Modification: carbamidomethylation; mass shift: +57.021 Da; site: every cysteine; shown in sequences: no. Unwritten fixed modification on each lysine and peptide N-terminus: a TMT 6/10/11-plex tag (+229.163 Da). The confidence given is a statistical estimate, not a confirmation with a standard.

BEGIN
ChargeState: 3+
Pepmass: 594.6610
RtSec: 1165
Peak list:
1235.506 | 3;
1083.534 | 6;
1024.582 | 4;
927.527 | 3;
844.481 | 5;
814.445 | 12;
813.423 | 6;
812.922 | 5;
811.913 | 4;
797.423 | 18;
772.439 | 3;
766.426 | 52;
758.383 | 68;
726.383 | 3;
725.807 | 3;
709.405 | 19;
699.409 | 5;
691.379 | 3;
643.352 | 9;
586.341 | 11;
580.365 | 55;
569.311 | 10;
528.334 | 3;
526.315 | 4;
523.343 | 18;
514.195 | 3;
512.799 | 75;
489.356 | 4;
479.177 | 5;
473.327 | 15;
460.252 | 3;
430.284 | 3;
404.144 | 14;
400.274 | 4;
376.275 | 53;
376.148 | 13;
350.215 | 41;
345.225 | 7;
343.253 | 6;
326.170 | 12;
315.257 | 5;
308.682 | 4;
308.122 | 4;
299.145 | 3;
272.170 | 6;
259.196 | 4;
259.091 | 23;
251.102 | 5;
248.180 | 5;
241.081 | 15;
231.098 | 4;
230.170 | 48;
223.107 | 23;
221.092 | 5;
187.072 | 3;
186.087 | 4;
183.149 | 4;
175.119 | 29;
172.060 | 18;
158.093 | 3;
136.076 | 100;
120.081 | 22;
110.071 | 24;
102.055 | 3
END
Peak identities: 158.09 is y1-NH3, 175.12 is y1, 230.17 is whole tag, 272.17 is y2, 315.26 is a1, 326.17 is int. DPL, 343.25 is b1, 350.22 is y6^2, 400.27 is b2, 512.80 is y9^2, 528.33 is b3, 569.31 is y5-NH3, 586.34 is y5, 643.35 is b4, 699.41 is y6, 758.38 is b5, 797.42 is y7-NH3, 814.45 is y7, 927.53 is y8, 1024.58 is y9, 1083.53 is b8
Match: LGQDDPLDISARPR - 0.99
Modified residues: only the fixed ones
Calculated mass: 1780.9635 Da
Error: -1.3 ppm
Explained intensity: 39%
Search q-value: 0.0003
Species: Qipengyuania flava
Measured neutral mass: 1780.961 Da
Stretches of unproven order: S10-R12

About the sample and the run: The sample was sourced from Qipengyuania flava. The sample: strain: 21-3; genome: CP032228; material: cells; genotype: wild type; medium: 2216E marine broth in artificial seawater. Digested with trypsin. Instrument: Q Exactive Plus; fragmentation: HCD.